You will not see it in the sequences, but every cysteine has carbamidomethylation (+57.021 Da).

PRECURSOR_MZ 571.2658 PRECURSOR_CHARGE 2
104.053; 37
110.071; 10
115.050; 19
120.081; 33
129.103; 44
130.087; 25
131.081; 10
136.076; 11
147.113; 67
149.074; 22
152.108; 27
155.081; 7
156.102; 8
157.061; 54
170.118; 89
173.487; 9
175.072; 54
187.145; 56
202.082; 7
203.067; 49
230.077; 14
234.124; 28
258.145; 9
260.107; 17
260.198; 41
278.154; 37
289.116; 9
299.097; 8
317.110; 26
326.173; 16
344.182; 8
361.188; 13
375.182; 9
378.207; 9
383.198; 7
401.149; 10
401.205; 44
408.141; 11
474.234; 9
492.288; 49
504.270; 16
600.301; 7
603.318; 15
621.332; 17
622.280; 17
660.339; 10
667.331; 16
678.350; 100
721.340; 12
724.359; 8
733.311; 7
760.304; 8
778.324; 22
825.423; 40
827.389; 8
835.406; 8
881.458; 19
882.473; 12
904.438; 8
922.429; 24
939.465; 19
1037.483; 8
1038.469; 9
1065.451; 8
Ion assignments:
- 147.11: y(1)
- 278.15: y(2)
- 492.29: y(3)
- 621.33: y(4)
- 678.35: y(5)
- 825.42: y(6)
- 939.47: y(7)
- 203.07: b(2)
- 317.11: b(3)
- 129.10: y(1)-H2O
- 130.09: y(1)-NH3
- 603.32: y(4)-H2O
- 660.34: y(5)-H2O
- 922.43: y(7)-NH3
- 299.10: b(3)-H2O
- 175.07: a(2)
- 289.12: a(3)
- 202.08: internal DN-CO
- 230.08: internal DN
- 326.17: internal EK(hib)-H2O
- 344.18: internal EK(hib)
- 401.21: internal GEK(hib)
- 104.05: imm(M)
- 120.08: imm(F)
ID: SDNFGEK(hib)MK (probable)
Modifications: hydroxyisobutyrylation on K7 | Theoretical neutral mass: 1140.5121 Da | Error: +4.3 ppm | Matched intensity: 53% | Bonds covered: 7 of 8 | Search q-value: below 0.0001 | Organism: Mus musculus

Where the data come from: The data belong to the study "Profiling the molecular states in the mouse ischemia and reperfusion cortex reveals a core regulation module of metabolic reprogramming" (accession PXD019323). Sample species: Mus musculus. For digestion, trypsin was used. Spectra were acquired by HCD fragmentation; the instrument was Q Exactive Plus.